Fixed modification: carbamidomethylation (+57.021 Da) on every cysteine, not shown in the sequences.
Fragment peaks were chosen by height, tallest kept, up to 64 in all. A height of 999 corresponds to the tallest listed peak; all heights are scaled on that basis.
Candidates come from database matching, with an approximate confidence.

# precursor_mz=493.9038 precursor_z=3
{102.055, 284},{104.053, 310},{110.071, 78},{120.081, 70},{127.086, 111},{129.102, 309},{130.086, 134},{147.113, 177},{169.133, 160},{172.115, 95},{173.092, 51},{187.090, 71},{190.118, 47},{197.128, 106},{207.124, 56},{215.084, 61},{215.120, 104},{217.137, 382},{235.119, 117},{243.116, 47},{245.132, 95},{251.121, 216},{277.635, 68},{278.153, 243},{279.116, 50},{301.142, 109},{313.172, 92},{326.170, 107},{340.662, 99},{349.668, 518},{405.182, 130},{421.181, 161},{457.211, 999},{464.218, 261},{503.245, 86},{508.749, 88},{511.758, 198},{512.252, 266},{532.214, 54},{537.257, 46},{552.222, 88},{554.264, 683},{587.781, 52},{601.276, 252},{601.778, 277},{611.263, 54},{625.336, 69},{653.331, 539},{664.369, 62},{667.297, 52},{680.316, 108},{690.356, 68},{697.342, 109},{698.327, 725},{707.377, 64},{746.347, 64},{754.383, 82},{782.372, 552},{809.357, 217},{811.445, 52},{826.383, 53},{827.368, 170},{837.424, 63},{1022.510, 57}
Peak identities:
- 102.055: Imm-E
- 104.053: Imm-M
- 110.071: Imm-H
- 129.102: y_1-H2O
- 130.086: y_1-NH3
- 147.113: y_1
- 197.128: b_2-CH4SO
- 207.124: int PH-CO
- 235.119: int PH
- 243.116: b_2-H2O
- 278.153: y_2
- 301.142: y_5^2
- 326.170: int PVE
- 340.662: y_6-H2O^2
- 349.668: y_6^2
- 405.182: y_7-H2O^2
- 421.181: int EPHG
- 457.211: b_4
- 464.218: y_4
- 503.245: y_9-H2O^2
- 508.749: b_9^2
- 512.252: y_9^2
- 537.257: b_10^2
- 552.222: int PHGEM
- 554.264: b_5
- 601.276: y_5
- 601.778: b_11^2
- 625.336: a_6
- 653.331: b_6
- 667.297: b_12^2
- 680.316: y_6-H2O
- 698.327: y_6
- 754.383: a_7
- 782.372: b_7
- 809.357: y_7-H2O
- 827.368: y_7
Peptide call: M[Oxidation]IVD[Dehydrated]PVEPHGEMK
How sure: favoured, 70%
Next best: another sequence or form, outside chance, 30%
Precursor neutral mass: 1478.690 Da

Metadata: This one is from Homo sapiens. Sample details: strain: HEK293T; material: cells; genotype: FLAG-KAP1 overexpression. Proteins were cut into peptides with trypsin. Instrument: Q Exactive; fragmentation: HCD.